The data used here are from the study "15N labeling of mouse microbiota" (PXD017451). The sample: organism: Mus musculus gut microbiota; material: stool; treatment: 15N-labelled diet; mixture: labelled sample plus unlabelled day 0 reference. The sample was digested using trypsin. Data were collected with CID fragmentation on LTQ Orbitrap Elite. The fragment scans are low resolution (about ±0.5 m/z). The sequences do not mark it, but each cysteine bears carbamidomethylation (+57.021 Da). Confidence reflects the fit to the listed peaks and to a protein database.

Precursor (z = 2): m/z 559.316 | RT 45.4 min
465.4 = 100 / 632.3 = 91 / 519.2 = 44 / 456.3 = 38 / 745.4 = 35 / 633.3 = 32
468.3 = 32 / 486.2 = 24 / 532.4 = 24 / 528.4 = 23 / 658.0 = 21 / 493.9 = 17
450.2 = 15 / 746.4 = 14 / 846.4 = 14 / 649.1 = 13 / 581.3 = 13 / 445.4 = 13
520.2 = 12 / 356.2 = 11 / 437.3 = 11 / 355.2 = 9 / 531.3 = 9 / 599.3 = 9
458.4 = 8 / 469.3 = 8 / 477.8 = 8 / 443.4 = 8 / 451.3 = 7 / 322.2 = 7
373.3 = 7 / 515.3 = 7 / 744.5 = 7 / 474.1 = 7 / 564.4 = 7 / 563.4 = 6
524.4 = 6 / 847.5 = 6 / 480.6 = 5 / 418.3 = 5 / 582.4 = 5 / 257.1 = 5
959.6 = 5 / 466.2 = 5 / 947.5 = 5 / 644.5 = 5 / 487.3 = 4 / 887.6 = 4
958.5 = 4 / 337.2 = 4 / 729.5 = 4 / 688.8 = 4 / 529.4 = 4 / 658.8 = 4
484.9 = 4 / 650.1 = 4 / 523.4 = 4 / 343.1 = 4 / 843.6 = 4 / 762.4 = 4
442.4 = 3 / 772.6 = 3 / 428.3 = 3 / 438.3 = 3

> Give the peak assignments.
257.1 y2 +TH
356.2 y3 +V
519.2 y4 +Y
632.3 y5 +I
745.4 y6 +I
846.4 y7 +T
947.5 y8 +T
486.2 b5
599.3 b6 +I
762.4 b7 +Y
465.4 y8-18^2
493.9 y9-18^2
355.2 b4-18
468.3 b5-18
581.3 b6-18
744.5 b7-18
469.3 b5-18 M+1
487.3 b5 M+1
520.2 y4 M+1
582.4 b6-18 M+1
633.3 y5 M+1
746.4 y6 M+1
847.5 y7 M+1

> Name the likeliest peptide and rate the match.
LGTTIIYVTH
P(correct): 0.99

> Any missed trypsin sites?
Missed sites: 0.

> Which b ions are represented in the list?
b5, b6 and b7.

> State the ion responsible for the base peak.
The annotation at m/z 465.4 is y8-18^2, which stands for the last 8 residues (TTIIYVTH), charge 2+ after loss of water.

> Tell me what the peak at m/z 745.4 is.
The annotation at m/z 745.4 is y6, which stands for the last 6 residues (IIYVTH), charge 1+.